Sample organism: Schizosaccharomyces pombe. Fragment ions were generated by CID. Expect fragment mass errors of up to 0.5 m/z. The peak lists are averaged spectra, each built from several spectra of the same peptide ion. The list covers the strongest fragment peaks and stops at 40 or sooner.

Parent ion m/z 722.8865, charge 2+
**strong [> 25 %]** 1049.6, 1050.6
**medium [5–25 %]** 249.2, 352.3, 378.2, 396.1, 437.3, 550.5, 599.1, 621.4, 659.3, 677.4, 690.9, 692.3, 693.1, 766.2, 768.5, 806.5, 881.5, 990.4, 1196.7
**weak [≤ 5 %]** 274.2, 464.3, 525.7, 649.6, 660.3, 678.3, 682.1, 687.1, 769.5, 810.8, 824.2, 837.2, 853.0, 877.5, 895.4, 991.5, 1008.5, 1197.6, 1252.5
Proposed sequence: M[Oxidation]TFPALFALYVR
Conf.: 0.99
Formula: C70H105N15O16S | Theoretical neutral mass: 1443.7584 Da | Matched intensity: 79% | Protein match: Glucose-6-phosphate 1-dehydrogenase gcd1 (gcd1, O59812) | Organism: Schizosaccharomyces pombe | Order not shown by the fragments: P4-A5, V11-R12
Peaks accounted for:
1049.6,y9
1050.6,y9 M+1
396.1,b3
768.5,y6
599.1,y10 2+
437.3,y3
1196.7,y10
621.4,y5
378.2,b3-H2O
249.2,b2
881.5,y7
550.5,y4
659.3,b6-H2O
677.4,b6
806.5,b7-H2O
1197.6,y10 M+1
1008.5,b9
274.2,y2
769.5,y6 M+1
877.5,b8-H2O
895.4,b8
649.6,y11 2+
660.3,b6-H2O M+1